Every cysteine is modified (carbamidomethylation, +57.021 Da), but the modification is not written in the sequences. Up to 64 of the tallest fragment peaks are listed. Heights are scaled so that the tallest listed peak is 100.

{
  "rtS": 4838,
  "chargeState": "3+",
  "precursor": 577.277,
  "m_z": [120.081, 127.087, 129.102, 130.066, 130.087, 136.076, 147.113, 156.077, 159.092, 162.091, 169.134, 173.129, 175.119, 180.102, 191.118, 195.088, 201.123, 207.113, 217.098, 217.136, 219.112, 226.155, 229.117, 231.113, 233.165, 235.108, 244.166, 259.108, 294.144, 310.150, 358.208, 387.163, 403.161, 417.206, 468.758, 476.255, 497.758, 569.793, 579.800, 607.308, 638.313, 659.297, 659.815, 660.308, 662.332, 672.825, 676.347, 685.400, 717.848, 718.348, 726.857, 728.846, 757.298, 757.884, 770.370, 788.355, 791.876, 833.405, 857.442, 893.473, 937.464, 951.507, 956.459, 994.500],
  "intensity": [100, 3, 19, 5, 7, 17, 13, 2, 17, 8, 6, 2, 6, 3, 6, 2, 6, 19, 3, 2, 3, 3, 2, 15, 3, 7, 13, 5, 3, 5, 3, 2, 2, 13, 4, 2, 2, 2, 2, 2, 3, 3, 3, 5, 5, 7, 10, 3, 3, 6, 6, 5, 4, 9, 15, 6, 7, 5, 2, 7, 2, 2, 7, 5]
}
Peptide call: (+43.01)-FSEWWHEAQKNPK
Match confidence: firm, 99%
Bonds covered: 8 of 12 | Protein: DNA excision repair protein ERCC-5 (ERCC5, P28715) | Protein positions: 892-904 | Organism: Homo sapiens
Ions assigned:
mz,ion
120.081,immonium F
129.102,y1-H2O
130.087,y1-NH3
147.113,y1
159.092,immonium W
226.155,y2-H2O
244.166,y2
358.208,y3
403.161,internal-SEW
476.255,y8 2+
662.332,y10 2+
685.400,y6
717.848,y11-H2O 2+
718.348,y11-NH3 2+
726.857,y11 2+
770.370,y12 2+
951.507,y8

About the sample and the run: Organism(s): Homo sapiens. Experimental condition: strain: LoVo. The digestion used trypsin. MS2 fragmentation method: HCD.